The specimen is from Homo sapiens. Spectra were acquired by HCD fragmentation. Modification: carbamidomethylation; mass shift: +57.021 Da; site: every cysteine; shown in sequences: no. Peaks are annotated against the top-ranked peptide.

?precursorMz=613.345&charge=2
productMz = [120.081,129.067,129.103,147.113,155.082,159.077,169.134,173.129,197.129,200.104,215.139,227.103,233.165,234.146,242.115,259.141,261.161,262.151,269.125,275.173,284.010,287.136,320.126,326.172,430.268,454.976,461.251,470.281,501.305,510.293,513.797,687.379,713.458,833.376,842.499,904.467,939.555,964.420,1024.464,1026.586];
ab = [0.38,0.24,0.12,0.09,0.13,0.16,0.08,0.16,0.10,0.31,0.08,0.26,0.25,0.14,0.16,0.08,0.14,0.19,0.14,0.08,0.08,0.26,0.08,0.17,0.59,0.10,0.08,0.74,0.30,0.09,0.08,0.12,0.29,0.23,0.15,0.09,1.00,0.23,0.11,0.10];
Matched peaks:
147.113  y1
234.146  y2
430.268  y4
501.305  y5
713.458  y7
842.499  y8
939.555  y9
470.281  y9 2+
1026.586  y10
513.797  y10 2+
129.067  b2
200.104  b3
287.136  b4
129.103  y1-H2O
269.125  b4-H2O
259.141  a4
159.077  AS internal
169.134  PV-CO internal
197.129  PV internal
227.103  PE internal
326.172  PEV internal
510.293  PEVLA internal
Peptide candidates:
* GAASPEVLAPVSK, probability 99%
Modified residues: none
Elemental formula: C54H92N14O18
Matched intensity: 67%
Cleavages seen: 9 of 12
Source protein: Protein cramped-like (CRAMP1, Q96RY5)
Organism: Homo sapiens